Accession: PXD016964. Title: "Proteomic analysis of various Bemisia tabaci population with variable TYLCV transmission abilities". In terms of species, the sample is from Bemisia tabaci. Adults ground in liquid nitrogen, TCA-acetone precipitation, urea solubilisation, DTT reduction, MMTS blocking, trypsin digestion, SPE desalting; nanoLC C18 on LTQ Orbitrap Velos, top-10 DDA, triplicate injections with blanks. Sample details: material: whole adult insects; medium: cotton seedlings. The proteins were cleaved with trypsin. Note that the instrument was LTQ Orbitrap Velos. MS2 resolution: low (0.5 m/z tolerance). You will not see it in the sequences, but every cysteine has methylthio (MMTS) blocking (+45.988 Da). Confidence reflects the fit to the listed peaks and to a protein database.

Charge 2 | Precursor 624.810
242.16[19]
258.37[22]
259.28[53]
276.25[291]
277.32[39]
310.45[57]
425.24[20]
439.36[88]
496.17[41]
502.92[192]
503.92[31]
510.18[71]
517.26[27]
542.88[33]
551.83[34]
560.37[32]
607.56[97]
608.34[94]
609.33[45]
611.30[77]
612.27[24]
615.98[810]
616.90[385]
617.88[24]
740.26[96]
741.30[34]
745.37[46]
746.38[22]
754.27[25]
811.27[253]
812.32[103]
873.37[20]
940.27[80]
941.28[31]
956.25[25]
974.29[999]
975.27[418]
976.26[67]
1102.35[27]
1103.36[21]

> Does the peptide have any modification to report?
None to report.

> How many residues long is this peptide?
Peptide length = 10 residues.

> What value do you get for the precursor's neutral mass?
Applying (m/z − 1.00728) × 2 yields 1247.605 Da.

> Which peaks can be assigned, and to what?
517.26 is y4 | 745.37 is y6 +EV | 873.37 is y7 +K | 502.92 is y8++ +M | 560.37 is y9++ +D | 974.29 is b8 | 956.25 is b8-H2O | 615.98 is precursor-H2O++ | 746.38 is y6 iso1 | 975.27 is b8 iso1

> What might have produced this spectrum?
- EDMKEVLEQK, probability 0.99

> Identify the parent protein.
La protein (BEMITA_LOCUS8492, A0A9P0F5E0), residues 278 to 287.

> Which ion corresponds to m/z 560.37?
The ion at m/z 560.37 is y9++, corresponding to the last 9 residues (DMKEVLEQK), charge 2+.